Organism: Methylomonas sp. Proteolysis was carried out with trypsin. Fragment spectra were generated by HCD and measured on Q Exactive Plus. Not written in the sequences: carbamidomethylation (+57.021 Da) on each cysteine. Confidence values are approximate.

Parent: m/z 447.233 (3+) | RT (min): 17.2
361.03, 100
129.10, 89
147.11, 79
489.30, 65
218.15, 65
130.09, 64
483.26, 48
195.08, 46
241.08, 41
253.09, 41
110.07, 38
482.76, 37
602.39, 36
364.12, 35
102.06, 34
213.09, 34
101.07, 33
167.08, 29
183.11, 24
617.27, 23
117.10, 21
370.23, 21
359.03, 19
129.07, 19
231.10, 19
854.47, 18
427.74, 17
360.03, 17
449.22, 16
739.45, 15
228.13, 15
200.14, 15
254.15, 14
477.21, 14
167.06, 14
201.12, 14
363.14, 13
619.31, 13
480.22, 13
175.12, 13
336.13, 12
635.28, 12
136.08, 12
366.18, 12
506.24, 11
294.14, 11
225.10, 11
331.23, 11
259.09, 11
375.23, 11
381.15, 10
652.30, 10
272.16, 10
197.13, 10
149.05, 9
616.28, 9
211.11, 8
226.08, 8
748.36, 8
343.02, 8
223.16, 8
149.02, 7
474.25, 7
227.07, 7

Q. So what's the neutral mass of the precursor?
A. The value is 1338.677 Da, the product of (m/z − 1.00728) and 3.

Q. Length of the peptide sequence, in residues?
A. 12 residues.

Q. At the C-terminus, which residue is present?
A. Lysine, K.

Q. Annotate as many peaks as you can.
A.
  147.11 y1
  218.15 y2
  331.23 y3
  489.30 y5
  602.39 y6
  739.45 y7
  370.23 y7++
  854.47 y8
  427.74 y8++
  259.09 b2
  129.10 y1-H2O
  130.09 y1-NH3
  200.14 y2-H2O
  201.12 y2-NH3
  482.76 y9-H2O++
  483.26 y9-NH3++
  241.08 b2-H2O
  102.06 a1
  231.10 a2
  225.10 internal DH-CO
  228.13 internal VQ
  253.09 internal DH
  254.15 internal IGT-H2O
  272.16 internal IGT
  366.18 internal DHI
  381.15 internal QDH
  480.22 internal VQDH
  101.07 Imm-Q
  110.07 Imm-H

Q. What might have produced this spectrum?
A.
  EEVQDHIGTIAK: high, 99%

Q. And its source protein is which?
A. Chaperone protein HtpG (htpG, A0A177NBE1, Methylomonas koyamae), residues 92 to 103.

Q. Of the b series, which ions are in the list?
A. b2.